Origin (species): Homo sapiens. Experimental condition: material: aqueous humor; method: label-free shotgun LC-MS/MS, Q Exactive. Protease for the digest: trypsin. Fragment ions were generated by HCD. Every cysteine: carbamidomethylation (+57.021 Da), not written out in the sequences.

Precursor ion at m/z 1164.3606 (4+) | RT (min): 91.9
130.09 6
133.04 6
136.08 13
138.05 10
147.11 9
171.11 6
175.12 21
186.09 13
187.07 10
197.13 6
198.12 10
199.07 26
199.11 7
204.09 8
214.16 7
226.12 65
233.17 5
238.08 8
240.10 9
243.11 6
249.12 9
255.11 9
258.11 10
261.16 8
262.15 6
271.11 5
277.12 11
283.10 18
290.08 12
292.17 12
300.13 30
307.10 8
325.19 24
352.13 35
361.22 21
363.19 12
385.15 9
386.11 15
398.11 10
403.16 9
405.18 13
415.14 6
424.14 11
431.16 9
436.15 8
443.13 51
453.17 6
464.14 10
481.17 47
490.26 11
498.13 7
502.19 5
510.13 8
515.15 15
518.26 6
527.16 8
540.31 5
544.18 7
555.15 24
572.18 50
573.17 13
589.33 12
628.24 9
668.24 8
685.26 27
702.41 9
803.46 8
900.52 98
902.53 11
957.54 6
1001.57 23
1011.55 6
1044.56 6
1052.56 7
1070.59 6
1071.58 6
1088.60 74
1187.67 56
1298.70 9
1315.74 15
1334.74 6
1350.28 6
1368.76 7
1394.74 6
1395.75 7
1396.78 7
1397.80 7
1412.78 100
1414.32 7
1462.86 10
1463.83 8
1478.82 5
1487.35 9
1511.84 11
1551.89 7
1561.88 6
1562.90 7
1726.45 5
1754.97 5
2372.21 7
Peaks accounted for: [(175.12, "y1"), (262.15, "y2"), (361.22, "y3"), (490.26, "y4"), (589.33, "y5"), (702.41, "y6"), (803.46, "y7"), (900.52, "y8"), (1001.57, "y9"), (1088.60, "y10"), (1187.67, "y11"), (1412.78, "y13"), (1511.84, "y14"), (1487.35, "y26^2"), (1070.59, "y10-H2O"), (1071.58, "y10-NH3"), (1298.70, "y12-NH3"), (1395.75, "y13-NH3"), (1478.82, "y26-NH3^2"), (325.19, "internal-VPQ"), (403.16, "internal-CEL"), (405.18, "internal-FEQ"), (518.26, "internal-LFEQ"), (540.31, "internal-PTLVE"), (133.04, "C(cam) immonium"), (136.08, "Y immonium")]
Candidate: [Acetyl]-QNCELFEQLGEYKFQNALLVRYTKKVPQVSTPTLVEVSR
Probability correct: 55%
Not ruled out: QNCELFEQLGEYK[Acetyl]FQNALLVRYTKKVPQVSTPTLVEVSR (30%); another sequence or form (15%)
The doubt is over which residue is modified.
Organism: Homo sapiens; Observed mass: 4653.413 Da